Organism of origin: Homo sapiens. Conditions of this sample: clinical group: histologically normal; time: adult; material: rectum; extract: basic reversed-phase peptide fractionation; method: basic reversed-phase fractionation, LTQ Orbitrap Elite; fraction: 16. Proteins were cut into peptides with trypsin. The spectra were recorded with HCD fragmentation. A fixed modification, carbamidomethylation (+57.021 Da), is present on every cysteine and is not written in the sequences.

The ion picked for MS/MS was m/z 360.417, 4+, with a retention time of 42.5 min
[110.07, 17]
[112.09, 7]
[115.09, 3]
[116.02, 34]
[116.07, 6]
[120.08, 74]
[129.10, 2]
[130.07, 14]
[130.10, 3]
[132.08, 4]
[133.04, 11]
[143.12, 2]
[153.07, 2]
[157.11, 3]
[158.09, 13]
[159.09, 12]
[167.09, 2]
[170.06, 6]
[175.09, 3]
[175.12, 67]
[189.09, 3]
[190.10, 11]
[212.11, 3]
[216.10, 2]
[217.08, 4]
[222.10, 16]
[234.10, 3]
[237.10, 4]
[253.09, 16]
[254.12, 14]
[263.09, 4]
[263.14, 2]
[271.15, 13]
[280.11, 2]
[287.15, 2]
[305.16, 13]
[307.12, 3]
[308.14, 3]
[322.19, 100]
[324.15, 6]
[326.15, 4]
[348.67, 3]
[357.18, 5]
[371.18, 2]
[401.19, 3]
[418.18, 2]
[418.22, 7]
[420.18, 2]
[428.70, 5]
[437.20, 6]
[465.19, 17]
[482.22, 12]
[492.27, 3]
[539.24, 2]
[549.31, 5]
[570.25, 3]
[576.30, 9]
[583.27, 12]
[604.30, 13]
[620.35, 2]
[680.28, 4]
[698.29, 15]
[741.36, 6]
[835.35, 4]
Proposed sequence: NRFWHDTCFR, 0.99
Formula: C64H87N21O16S
Calculated monoisotopic mass: 1437.6360 Da
Matched intensity: 74%
Protein match: Four and a half LIM domains protein 1 (FHL1, Q13642)
Position in protein: 58-67
Organism: Homo sapiens
Order not fixed by the main ion series: N1-R2
What each peak is: 175.12 -> y1, 322.19 -> y2, 482.22 -> y3, 583.27 -> y4, 698.29 -> y5, 835.35 -> y6, 418.18 -> y6²⁺, 271.15 -> b2, 418.22 -> b3, 604.30 -> b4, 741.36 -> b5, 371.18 -> b5²⁺, 428.70 -> b6²⁺, 157.11 -> y1-H2O, 158.09 -> y1-NH3, 305.16 -> y2-NH3, 465.19 -> y3-NH3, 680.28 -> y5-H2O, 254.12 -> b2-NH3, 401.19 -> b3-NH3, 420.18 -> b6-NH3²⁺, 576.30 -> a4, 189.09 -> int DT-CO, 217.08 -> int DT, 253.09 -> int HD, 324.15 -> int WH, 110.07 -> imm H, 112.09 -> imm R-NH3, 120.08 -> imm F, 133.04 -> imm C(cam), 159.09 -> imm W